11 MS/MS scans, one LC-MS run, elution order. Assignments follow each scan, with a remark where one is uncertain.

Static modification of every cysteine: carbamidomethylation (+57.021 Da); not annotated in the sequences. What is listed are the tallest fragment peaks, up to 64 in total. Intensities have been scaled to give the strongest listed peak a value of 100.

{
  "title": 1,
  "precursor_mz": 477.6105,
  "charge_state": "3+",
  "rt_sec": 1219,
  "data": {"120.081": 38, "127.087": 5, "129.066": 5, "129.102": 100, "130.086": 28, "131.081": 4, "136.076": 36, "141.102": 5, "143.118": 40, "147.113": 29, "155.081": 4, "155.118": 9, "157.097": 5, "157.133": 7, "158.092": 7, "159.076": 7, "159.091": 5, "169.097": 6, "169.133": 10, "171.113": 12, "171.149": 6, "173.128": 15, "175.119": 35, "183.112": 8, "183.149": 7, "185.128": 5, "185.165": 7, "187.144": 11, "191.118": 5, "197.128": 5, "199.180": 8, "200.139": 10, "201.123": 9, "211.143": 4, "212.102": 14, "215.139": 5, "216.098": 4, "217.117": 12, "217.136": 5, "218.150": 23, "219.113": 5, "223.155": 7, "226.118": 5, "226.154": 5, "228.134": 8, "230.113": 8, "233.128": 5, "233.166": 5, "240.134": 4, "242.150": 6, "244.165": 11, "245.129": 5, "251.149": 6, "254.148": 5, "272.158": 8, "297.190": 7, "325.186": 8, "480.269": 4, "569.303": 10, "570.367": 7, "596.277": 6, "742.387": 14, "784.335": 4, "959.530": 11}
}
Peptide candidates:
  KAGTIPYLRPDAK selected as M+1: likely
Annotated peaks: 129.102 y1-H2O; 120.081 b3-H2O++; 136.076 imm Y; 147.113 y1; 130.086 y1-NH3; 218.150 y2; 742.387 PYLRPD internal; 212.102 AGT-H2O internal; 959.530 y8; 200.139 b2; 569.303 y5-NH3; 201.123 y2-NH3; 272.158 GTI internal; 230.113 AGT internal; 183.112 b2-NH3; 254.148 GTI-H2O internal; 480.269 y8++; 240.134 b3-NH3

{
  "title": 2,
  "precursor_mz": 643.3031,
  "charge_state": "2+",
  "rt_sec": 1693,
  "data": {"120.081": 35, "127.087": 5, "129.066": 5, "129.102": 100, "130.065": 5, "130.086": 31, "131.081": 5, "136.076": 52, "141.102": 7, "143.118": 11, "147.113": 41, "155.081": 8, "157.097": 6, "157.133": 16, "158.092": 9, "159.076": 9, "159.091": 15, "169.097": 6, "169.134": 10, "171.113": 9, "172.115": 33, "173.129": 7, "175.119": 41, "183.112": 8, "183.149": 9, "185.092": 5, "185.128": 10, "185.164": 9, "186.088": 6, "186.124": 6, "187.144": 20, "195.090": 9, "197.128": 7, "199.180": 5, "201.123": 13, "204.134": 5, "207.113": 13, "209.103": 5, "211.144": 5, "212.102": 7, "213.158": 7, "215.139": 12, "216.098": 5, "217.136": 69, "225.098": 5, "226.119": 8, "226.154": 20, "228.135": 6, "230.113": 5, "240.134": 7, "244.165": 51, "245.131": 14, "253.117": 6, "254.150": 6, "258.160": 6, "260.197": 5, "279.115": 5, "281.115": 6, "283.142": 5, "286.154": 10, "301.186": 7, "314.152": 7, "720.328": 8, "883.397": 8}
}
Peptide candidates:
  MLSAYGSCTAPK: likely
Annotated peaks: 129.102 y1-H2O; 217.136 a2; 136.076 imm Y; 244.165 y2; 147.113 y1; 130.086 y1-NH3; 226.154 y2-H2O; 245.131 b2; 883.397 y8; 720.328 y7; 314.152 b3-H2O

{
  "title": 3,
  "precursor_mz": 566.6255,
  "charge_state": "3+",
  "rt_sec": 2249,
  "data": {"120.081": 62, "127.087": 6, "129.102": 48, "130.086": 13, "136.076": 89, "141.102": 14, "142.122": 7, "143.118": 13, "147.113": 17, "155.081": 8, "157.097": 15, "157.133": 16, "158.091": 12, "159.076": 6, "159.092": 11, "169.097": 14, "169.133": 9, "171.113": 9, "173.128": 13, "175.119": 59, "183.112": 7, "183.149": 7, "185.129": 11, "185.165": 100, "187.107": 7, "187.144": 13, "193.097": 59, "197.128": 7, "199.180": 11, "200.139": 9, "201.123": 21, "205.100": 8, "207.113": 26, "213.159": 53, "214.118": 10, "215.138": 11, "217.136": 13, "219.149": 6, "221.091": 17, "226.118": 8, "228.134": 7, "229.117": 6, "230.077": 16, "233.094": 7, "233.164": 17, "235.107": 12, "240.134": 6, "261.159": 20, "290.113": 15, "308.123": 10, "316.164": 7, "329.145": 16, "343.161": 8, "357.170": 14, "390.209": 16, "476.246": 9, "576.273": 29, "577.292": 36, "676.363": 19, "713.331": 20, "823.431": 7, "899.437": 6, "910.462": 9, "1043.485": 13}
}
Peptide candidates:
  VLVNDLGSSVHGEGTGR selected as M+1: very likely
Annotated peaks: 185.165 a2; 175.119 y1; 213.159 b2; 576.273 y6; 713.331 y7; 390.209 y4; 329.145 VND internal; 357.170 y7++; 1043.485 y11; 158.091 y1-NH3; 343.161 NDL internal; 316.164 y3-NH3; 899.437 y9

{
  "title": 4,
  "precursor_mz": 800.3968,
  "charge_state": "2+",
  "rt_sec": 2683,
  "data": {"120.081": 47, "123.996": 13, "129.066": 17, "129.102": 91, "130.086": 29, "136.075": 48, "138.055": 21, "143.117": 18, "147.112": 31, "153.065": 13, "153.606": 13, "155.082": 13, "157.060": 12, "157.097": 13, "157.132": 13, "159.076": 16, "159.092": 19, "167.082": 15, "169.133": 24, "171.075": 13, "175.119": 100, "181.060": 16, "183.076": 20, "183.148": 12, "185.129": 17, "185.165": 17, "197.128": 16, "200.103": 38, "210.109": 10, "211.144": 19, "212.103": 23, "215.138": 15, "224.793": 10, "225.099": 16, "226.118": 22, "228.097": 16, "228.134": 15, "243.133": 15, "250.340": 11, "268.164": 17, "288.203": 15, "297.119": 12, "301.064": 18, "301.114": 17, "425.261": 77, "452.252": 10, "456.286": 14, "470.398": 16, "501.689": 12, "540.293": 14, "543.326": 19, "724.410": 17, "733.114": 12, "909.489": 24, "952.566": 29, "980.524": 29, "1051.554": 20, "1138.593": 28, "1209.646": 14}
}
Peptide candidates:
  GSSSAASAANAAIDHIR selected as M+1: near certain
Annotated peaks: 175.119 y1; 425.261 y3; 980.524 y9; 1138.593 y11; 909.489 y8; 1051.554 y10; 301.114 b4-H2O; 724.410 y6; 288.203 y2; 540.293 y4

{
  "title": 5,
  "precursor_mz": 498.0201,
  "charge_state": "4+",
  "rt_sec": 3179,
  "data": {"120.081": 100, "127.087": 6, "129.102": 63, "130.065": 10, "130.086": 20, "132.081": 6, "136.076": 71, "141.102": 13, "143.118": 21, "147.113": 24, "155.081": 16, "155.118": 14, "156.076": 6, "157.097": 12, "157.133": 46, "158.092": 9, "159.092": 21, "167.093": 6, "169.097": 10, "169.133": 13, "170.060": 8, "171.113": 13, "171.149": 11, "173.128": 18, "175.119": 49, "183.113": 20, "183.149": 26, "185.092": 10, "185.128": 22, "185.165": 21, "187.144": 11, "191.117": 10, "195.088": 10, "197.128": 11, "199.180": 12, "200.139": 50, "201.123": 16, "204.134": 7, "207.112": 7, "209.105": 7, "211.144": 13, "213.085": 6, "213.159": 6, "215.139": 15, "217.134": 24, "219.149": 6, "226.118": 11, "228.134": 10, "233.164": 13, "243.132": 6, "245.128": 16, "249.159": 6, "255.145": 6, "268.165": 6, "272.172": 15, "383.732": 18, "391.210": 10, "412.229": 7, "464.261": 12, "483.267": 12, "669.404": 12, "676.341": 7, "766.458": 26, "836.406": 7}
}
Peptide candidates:
  LAIENDVHAVGVSSLAAGHK selected as M+1: toss-up
Annotated peaks: 129.102 y1-H2O; 157.133 a2; 147.113 y1; 185.128 b2; 130.086 y1-NH3; 483.267 y5; 412.229 y4

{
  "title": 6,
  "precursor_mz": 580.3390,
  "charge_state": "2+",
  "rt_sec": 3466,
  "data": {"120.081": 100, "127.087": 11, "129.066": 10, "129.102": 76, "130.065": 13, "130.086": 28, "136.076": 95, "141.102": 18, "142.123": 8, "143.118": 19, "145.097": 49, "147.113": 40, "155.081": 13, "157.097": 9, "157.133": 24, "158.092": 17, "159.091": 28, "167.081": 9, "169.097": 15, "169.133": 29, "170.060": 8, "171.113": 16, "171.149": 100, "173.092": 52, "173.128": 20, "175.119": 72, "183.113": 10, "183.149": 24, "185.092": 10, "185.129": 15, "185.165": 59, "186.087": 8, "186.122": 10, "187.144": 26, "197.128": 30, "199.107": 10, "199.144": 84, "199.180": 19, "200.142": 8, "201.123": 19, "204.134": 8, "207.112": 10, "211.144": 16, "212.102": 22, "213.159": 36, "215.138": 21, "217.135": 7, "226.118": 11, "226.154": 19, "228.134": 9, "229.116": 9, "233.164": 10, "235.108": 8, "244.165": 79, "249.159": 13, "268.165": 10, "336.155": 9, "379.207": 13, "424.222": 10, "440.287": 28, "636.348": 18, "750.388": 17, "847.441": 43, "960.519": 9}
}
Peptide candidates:
  VVLPNGSIGFR selected as M+1: near certain
Annotated peaks: 120.081 imm F; 171.149 a2; 199.144 b2; 175.119 y1; 847.441 y8; 636.348 y6; 158.092 y1-NH3; 750.388 y7; 379.207 y3; 424.222 y8++; 960.519 y9

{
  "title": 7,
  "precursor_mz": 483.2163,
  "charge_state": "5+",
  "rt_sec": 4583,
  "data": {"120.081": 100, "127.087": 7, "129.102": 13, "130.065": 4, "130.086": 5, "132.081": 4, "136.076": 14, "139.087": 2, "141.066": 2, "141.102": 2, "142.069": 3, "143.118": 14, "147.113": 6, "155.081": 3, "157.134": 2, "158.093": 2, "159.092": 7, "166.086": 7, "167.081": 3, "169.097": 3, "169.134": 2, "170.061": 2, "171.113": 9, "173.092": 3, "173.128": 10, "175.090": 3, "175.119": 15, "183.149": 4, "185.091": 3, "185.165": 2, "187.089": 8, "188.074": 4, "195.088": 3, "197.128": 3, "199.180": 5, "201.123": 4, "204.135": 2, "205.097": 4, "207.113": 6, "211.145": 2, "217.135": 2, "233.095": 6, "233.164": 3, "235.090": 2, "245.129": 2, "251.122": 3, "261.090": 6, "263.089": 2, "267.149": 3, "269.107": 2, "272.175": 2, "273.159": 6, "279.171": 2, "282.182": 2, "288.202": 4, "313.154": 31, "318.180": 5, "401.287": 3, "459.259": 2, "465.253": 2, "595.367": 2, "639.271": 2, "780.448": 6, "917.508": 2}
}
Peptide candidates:
  GQHGMGAAMMEMMMHGGAGHLIR selected as M+1: very likely
Annotated peaks: 175.119 y1; 780.448 y8; 288.202 y2; 401.287 y3; 917.508 y9; 459.259 y9++; 158.093 a2; 595.367 y5; 639.271 b7

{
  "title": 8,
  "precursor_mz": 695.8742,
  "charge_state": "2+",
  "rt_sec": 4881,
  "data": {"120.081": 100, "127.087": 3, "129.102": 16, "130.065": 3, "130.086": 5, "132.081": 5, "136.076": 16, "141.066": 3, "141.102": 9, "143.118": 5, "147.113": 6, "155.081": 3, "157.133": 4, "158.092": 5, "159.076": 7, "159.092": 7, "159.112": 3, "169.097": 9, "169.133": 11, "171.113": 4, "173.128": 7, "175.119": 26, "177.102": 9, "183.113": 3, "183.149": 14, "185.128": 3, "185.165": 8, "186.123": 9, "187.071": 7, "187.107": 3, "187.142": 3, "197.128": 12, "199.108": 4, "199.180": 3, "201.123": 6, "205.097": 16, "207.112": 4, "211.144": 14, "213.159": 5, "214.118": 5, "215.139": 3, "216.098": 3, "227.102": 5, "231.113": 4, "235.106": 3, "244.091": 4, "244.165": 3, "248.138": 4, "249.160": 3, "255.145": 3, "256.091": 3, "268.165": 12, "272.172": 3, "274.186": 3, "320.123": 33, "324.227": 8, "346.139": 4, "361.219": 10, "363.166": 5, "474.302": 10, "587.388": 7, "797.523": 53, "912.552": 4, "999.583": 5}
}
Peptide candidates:
  FGDASDPLLLSVR selected as M+1: near certain
Annotated peaks: 120.081 imm F; 797.523 y7; 320.123 b3; 175.119 y1; 205.097 b2; 211.144 PL internal; 183.149 PL-CO internal; 361.219 y3; 474.302 y4; 177.102 a2; 169.097 SV-H2O internal; 324.227 PLL internal; 159.076 AS internal; 173.128 LS-CO internal; 587.388 y5; 187.071 DA internal; 201.123 LS internal; 999.583 y9; 158.092 y1-NH3; 244.091 GDA internal; 912.552 y8; 183.113 LS-H2O internal; 187.107 SV internal; 274.186 y2; 159.112 SV-CO internal; 141.066 AS-H2O internal

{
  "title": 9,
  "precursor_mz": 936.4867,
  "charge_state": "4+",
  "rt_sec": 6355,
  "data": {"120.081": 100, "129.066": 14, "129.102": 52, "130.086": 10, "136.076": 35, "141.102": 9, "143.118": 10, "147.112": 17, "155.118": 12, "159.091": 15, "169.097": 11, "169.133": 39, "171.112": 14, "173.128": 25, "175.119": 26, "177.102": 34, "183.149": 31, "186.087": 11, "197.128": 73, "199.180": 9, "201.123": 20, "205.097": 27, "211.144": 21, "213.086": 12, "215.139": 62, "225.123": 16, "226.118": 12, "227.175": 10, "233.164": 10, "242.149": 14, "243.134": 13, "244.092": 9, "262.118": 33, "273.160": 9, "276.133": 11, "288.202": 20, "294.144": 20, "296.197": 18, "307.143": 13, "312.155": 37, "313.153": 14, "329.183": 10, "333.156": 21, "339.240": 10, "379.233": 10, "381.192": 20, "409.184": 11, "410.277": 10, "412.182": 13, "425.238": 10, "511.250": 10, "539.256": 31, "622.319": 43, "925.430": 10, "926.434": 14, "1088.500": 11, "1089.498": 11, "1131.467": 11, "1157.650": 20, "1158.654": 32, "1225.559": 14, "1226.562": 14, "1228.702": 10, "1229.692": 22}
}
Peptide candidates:
  EISIQFAGIDPIKAPIPVVPTCHYQMGGVPTNYK selected as M+2: toss-up
Annotated peaks: 120.081 imm F; 215.139 a2; 129.102 y1-H2O; 622.319 y5; 312.155 b3-H2O; 136.076 imm Y; 539.256 y10-NH3++; 381.192 y7-NH3++; 296.197 PVV internal; 147.112 y1; 225.123 b2-H2O; 242.149 AGI internal; 313.153 PTN internal; 926.434 y16++; 243.134 b2; 276.133 FAG internal; 425.238 b4-H2O; 339.240 PIK internal; 379.233 APIP internal; 410.277 PIKA internal; 329.183 SIQ internal; 130.086 y1-NH3

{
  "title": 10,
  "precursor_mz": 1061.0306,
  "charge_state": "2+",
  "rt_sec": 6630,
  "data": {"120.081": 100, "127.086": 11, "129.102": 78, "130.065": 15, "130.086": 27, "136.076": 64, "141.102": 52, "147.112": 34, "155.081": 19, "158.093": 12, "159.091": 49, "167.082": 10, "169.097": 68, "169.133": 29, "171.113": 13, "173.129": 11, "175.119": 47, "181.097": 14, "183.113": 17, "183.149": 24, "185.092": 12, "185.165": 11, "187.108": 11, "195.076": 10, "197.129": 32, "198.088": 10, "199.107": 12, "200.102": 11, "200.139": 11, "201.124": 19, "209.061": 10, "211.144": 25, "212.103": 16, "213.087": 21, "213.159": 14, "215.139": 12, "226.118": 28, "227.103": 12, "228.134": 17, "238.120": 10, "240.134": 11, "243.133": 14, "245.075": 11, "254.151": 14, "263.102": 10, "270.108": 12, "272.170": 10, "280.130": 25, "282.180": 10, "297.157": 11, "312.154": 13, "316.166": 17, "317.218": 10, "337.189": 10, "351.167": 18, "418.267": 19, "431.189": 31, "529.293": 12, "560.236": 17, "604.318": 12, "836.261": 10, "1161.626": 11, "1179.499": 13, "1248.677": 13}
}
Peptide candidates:
  EAPAFDELSASTELLETGIK: likely
Annotated peaks: 120.081 imm F; 129.102 y1-H2O; 147.112 y1; 431.189 PAFD internal; 130.086 y1-NH3; 280.130 b3-H2O; 418.267 y4; 351.167 b4-H2O; 560.236 PAFDE internal; 316.166 PAF internal; 1248.677 y12; 529.293 y5-H2O; 240.134 APA internal; 1161.626 y11; 317.218 y3

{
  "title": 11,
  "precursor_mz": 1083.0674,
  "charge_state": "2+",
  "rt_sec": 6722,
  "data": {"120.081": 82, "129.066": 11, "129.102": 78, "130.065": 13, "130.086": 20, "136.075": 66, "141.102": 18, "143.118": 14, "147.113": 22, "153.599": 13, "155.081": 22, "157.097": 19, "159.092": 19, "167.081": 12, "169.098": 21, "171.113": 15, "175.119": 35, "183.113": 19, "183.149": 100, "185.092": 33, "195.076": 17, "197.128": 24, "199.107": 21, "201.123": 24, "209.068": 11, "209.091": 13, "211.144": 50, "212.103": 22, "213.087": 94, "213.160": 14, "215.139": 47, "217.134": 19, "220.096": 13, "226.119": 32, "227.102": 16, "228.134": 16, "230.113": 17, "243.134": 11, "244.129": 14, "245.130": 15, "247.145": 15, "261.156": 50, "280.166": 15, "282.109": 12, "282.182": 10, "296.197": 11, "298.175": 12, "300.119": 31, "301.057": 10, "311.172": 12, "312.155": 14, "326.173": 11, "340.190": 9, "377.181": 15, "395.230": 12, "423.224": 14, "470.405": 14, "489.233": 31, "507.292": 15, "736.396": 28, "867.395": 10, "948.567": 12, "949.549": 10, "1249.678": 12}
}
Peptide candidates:
  ELSPDPIYDSVLVTQFVNK selected as M+1: very likely
Annotated peaks: 120.081 imm F; 129.102 y1-H2O; 136.075 imm Y; 261.156 y2; 215.139 a2; 300.119 SPD internal; 489.233 DPIY internal; 736.396 y6; 147.113 y1; 130.086 y1-NH3; 507.292 y4; 280.166 LSP-H2O internal; 377.181 TQF internal; 423.224 PDPI internal; 244.129 y2-NH3; 312.155 b3-H2O; 282.109 SPD-H2O internal; 298.175 LSP internal; 1249.678 y11; 243.134 b2; 326.173 DPI internal

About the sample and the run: Recorded for this sample: organism: wastewater treatment plant microbial community; extract: total protein, tryptic peptides. Digested with trypsin. MS/MS on Q Exactive Plus, fragmentation by HCD.